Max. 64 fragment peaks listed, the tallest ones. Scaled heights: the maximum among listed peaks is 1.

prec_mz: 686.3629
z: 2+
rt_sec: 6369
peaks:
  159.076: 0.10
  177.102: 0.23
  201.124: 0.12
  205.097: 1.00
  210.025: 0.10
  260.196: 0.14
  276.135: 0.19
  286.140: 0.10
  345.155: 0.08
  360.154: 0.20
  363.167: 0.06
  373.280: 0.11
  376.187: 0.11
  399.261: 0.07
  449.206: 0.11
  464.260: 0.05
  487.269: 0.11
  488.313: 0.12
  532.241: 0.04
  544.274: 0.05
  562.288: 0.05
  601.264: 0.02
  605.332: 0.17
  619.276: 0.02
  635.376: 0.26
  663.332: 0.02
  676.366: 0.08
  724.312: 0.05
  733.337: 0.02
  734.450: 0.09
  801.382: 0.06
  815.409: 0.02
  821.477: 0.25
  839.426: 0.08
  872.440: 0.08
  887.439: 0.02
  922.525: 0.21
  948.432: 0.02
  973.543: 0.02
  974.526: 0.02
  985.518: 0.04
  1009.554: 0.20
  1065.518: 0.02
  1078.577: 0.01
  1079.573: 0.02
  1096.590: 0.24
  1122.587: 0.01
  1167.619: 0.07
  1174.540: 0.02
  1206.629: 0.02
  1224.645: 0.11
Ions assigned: 260.20: y2 +LK, 373.28: y3 +I, 488.31: y4 +D, 635.38: y5 +F, 734.45: y6 +V, 821.48: y7 +S, 922.53: y8 +T, 1009.55: y9 +S, 1096.59: y10 +S, 1167.62: y11 +A, 1224.65: y12 +G, 205.10: b2 +FG, 276.14: b3 +A, 363.17: b4 +S, 1078.58: y10-H2O, 1206.63: y12-H2O, 345.16: b4-H2O, 177.10: a2, 159.08: internal AS, 376.19: internal FDI, 449.21: internal SVFD, 1079.57: y10-H2O M+1
Sequence: FGASSTSVFDILK (99%)
Theoretical neutral mass: 1370.7082 Da; Precursor error: +2.2 ppm; Share of listed intensity explained: 69%; Bonds covered: 11 of 12; Source protein: Apolipoprotein B-100 (apoba, A0A1S3SQ44); Order not shown by the fragments: L12-K13

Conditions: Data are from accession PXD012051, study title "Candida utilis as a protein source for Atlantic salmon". The sample is from Salmo salar. Conditions of this sample: material: blood plasma. Digestion of the proteins employed trypsin. Acquisition instrument: Q Exactive.